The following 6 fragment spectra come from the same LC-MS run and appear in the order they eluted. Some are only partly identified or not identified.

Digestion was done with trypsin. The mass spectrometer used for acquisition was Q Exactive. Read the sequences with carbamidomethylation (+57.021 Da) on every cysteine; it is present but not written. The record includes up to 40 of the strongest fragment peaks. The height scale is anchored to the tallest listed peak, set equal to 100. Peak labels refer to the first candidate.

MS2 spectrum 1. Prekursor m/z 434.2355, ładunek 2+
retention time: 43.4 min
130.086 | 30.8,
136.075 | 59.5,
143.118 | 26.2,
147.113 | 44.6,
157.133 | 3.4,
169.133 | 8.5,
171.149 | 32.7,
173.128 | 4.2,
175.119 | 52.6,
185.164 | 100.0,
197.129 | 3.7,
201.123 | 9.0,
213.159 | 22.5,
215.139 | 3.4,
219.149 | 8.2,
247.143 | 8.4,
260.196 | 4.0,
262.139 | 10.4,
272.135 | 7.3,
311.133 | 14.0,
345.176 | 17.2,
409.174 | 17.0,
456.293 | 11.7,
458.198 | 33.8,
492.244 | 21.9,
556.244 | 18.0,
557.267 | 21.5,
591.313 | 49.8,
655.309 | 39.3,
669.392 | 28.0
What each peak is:
y_1: 147.113
y_2: 262.139
y_3: 409.174
y_4: 556.244
y_5: 655.309
b_2: 213.159
y_1-17: 130.086
y_3-64: 345.176
y_4-64: 492.244
y_5-64: 591.313
a_2: 185.164
Leading candidate: LVVFM(ox)N(deam)K
Posterior probability: 99%
Molecular formula: C40H66N8O11S | Error: -0.8 ppm | Matched intensity: 52% | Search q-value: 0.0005 | Observed mass: 866.456 Da

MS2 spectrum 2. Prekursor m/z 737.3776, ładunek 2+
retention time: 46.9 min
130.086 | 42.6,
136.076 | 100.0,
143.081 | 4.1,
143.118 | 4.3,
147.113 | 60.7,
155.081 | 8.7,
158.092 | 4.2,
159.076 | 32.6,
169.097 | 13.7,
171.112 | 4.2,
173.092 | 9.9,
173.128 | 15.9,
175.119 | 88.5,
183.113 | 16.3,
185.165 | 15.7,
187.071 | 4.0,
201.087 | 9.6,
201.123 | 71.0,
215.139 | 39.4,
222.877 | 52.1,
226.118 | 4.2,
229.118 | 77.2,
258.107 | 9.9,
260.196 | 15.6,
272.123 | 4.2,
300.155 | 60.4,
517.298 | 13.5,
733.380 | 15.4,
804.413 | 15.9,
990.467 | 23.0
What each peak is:
y_1: 147.113
y_2: 260.196
y_5: 517.298
y_7: 733.380
y_8: 804.413
y_10: 990.467
b_2: 229.118
b_3: 300.155
y_1-17: 130.086
a_2: 201.123
int AA: 143.081
int AT-18: 155.081
int N(deam)A-28: 159.076
int AT: 173.092
int N(deam)A: 187.071
int EA: 201.087
int N(deam)AA: 258.107
int EAA: 272.123
Leading candidate: VEAALN(deam)AATN(deam)AADLK
Posterior probability: 95%
Molecular formula: C62H104N16O25 | Error: +3.3 ppm | Matched intensity: 57% | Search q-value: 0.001 | Observed mass: 1472.741 Da

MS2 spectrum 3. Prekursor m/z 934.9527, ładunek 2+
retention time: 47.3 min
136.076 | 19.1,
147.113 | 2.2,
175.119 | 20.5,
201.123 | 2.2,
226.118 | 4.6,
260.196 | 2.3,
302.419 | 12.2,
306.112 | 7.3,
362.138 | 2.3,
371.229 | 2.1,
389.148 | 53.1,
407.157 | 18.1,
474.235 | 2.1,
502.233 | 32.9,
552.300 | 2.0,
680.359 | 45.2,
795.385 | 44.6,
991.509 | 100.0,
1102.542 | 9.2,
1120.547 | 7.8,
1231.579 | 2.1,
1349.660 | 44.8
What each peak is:
y_1: 147.113
y_2: 260.196
y_4: 552.300
y_6: 680.359
y_7: 795.385
y_9: 991.509
y_10: 1120.547
y_12: 1349.660
b_3: 306.112
b_4: 407.157
y_3-18: 371.229
y_10-18: 1102.542
y_11-17: 1231.579
b_4-18: 389.148
b_5-18: 502.233
imm Y: 136.076
Leading candidate: ASM(ox)TITQQ(deam)PVN(deam)GAYEIK
Posterior probability: 98%
Molecular formula: C80H129N19O30S | Error: +1.9 ppm | Matched intensity: 90% | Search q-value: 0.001 | Observed mass: 1867.891 Da

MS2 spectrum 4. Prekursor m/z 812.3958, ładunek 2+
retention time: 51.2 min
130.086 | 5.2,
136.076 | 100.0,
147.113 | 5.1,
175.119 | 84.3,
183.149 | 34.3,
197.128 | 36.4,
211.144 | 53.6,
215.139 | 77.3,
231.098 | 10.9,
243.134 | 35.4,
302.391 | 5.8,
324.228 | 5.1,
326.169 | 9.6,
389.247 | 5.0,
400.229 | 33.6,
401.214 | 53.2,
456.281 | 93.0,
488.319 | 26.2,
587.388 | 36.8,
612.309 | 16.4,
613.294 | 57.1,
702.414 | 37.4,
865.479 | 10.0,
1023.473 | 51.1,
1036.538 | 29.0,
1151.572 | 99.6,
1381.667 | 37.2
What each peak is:
y_1: 175.119
y_3: 389.247
y_4: 488.319
y_5: 587.388
y_6: 702.414
y_7: 865.479
y_9: 1036.538
y_10: 1151.572
y_12: 1381.667
b_2: 243.134
b_3-18: 326.169
a_2: 215.139
int TE: 231.098
imm Y: 136.076
Leading candidate: Q(deam)ITEN(deam)GNYDVVITR
Posterior probability: 95%
Molecular formula: C69H110N18O27 | Error: -1.1 ppm | Matched intensity: 57% | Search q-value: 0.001 | Observed mass: 1622.777 Da

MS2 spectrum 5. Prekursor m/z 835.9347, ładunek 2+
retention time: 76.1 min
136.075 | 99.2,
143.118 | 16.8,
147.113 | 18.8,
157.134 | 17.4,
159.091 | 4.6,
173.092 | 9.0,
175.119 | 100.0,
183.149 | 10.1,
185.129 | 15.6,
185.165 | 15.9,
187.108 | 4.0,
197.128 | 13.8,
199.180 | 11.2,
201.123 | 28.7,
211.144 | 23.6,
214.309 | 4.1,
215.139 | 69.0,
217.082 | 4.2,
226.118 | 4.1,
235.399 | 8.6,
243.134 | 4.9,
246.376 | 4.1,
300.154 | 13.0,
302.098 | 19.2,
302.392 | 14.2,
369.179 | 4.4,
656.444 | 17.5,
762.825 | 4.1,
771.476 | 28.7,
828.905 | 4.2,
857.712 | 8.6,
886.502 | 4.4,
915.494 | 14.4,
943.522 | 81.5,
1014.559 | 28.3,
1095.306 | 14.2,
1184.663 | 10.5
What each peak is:
y_1: 175.119
y_6: 656.444
y_7: 771.476
y_8: 886.502
y_9: 943.522
y_10: 1014.559
y_12: 1184.663
b_2: 243.134
a_2: 215.139
int LA-28: 157.134
int LA: 185.129
int EGL: 300.154
int DEG: 302.098
Leading candidate: Q(deam)LDEGLAGDN(deam)VGVLLR
Posterior probability: 95%
Molecular formula: C71H119N19O27 | Error: +1.5 ppm | Matched intensity: 54% | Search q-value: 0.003 | Observed mass: 1669.855 Da

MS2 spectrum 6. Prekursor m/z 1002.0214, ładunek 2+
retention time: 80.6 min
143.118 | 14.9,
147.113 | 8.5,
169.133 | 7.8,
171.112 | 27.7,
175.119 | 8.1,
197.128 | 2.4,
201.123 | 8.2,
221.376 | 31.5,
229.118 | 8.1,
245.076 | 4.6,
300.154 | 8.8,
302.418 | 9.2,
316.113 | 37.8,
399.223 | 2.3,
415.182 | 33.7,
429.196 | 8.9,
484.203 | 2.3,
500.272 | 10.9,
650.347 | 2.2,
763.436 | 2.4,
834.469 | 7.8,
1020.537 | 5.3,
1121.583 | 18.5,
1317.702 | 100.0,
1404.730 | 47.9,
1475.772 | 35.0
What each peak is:
y_1: 147.113
y_5: 650.347
y_6: 763.436
y_7: 834.469
y_9: 1020.537
y_10: 1121.583
y_12: 1317.702
y_13: 1404.730
y_14: 1475.772
b_2: 171.112
b_3: 300.154
b_4: 415.182
a_2: 143.118
int PV-28: 169.133
int PV: 197.128
int VT: 201.123
int DI: 229.118
int ED: 245.076
int AED: 316.113
int AEDI: 429.196
Leading candidate: VAEDIASPVTAN(deam)AIQ(deam)QFVK
Posterior probability: 50%
Not ruled out: VAEDIASPVTAN(deam)AIQQ(deam)FVK (45%)
Too few site-determining ions to place the modification firmly.
Observed mass: 2002.028 Da